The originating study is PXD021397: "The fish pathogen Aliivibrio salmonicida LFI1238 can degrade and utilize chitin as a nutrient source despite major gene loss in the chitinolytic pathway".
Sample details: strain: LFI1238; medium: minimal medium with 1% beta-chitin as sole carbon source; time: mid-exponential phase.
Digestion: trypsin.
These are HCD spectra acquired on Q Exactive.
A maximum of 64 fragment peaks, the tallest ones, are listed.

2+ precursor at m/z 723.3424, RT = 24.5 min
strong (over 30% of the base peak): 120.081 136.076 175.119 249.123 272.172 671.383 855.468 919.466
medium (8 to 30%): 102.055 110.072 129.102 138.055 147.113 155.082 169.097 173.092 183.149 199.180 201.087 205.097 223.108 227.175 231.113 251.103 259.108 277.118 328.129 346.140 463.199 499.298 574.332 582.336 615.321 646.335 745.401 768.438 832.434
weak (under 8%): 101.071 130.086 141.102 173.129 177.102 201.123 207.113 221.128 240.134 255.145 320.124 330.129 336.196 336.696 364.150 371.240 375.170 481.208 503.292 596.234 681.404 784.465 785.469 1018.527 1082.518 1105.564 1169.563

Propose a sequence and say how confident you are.
EFSYSSVM[+15.9949]QVPR 99%

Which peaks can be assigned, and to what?
  136.076 imm. Y
  272.172 y2
  249.123 a2
  120.081 imm. F
  919.466 y8
  855.468 y8-CH4SO
  175.119 y1
  346.140 b3-H2O
  223.108 int(SY-CO)
  259.108 b2-H2O
  832.434 y7
  277.118 b2
  646.335 y5
  768.438 y7-CH4SO
  102.055 a1
  582.336 y5-CH4SO
  745.401 y6
  251.103 int(SY)
  499.298 y4
  681.404 y6-CH4SO
  1169.563 y10
  371.240 y3
  1105.564 y10-CH4SO
  364.150 b3
  101.071 imm. Q
  255.145 y2-NH3
  596.234 b5-H2O
  1018.527 y9-CH4SO
  375.170 int(VM[+15.9949]Q)